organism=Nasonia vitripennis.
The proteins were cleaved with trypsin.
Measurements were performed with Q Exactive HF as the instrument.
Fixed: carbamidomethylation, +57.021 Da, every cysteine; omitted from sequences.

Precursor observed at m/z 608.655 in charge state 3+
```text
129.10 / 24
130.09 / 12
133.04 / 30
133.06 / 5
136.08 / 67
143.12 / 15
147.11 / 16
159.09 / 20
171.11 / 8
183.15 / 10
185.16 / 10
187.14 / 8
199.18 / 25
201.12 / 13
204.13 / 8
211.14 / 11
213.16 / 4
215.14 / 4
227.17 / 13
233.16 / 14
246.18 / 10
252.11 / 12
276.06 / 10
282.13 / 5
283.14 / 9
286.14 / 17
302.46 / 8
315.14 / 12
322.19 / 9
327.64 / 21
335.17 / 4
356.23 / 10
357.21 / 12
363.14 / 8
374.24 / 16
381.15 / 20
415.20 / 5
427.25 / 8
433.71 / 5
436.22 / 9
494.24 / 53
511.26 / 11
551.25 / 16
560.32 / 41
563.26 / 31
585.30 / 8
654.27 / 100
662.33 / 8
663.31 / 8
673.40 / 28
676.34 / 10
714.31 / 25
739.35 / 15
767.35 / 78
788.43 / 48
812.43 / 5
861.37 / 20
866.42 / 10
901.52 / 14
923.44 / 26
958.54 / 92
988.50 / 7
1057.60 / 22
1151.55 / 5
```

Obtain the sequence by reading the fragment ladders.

For the precursor at m/z 608.655 in charge state 3+, the neutral mass is 1822.943 Da.

Start at 19.018 (water plus a proton) and follow the y series from the C-terminus:
y1 147.11: +128.09 = K
y2 246.18: +99.07 = V
y3 374.24: +128.06 = Q
y4 560.32: +186.08 = W
y5 673.40: +113.08 = L/I
y6 788.43: +115.03 = D
y7 901.52: +113.09 = L/I
y8 958.54: +57.02 = G
y9 1057.60: +99.06 = V
From the final y ion to the full peptide (MH+): 766.35 = a gap, left open

For the b series, read from the N-terminus and start from a proton (1.007):
b2 252.11: +251.10 = a mass that would fit H + N
b3 381.15: +129.04 = E
b4 494.24: +113.09 = L/I
b5 654.27: +160.03 = C(+57.02)
b6 767.35: +113.08 = L/I
b7 866.42: +99.07 = V
b8 923.44: +57.02 = G
b10 1151.55: +228.11 = a mass that would fit D + L/I, or E + V, or M + P

So far the sequence reads (251.10 Da)ELCLVGLDLWQVK, with masses in place of the unread parts. L stands for leucine or isoleucine, which have the same mass.

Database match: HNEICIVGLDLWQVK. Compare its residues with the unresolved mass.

- HN: calculated 251.102, observed 251.10
The peptide's calculated mass is 1822.940 Da.

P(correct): 99%
Peak identities: 129.10 y1-H2O | 130.09 y1-NH3 | 133.04 immonium C(cam) | 143.12 int(GL-CO) | 147.11 y1 | 159.09 immonium W | 171.11 int(GL) | 185.16 int(IV-CO) | 213.16 int(IV) | 246.18 y2 | 252.11 b2 | 286.14 int(GLD) | 315.14 int(WQ) | 327.64 b5++ | 356.23 y3-H2O | 357.21 y3-NH3 | 363.14 b3-H2O | 374.24 y3 | 381.15 b3 | 415.20 int(DLW) | 433.71 b7++ | 494.24 b4 | 560.32 y4 | 654.27 b5 | 673.40 y5 | 767.35 b6 | 788.43 y6 | 866.42 b7 | 901.52 y7 | 923.44 b8 | 958.54 y8 | 1057.60 y9 | 1151.55 b10
Apparently also in the isolation window: ILEAIDSGYFYDTMGK, 3+, precursor 608.29. Ions: 204.13 y2 | 227.17 b2 | 335.17 y3 | 427.25 b4 | 436.22 y4 | 714.31 y6 | 861.37 y7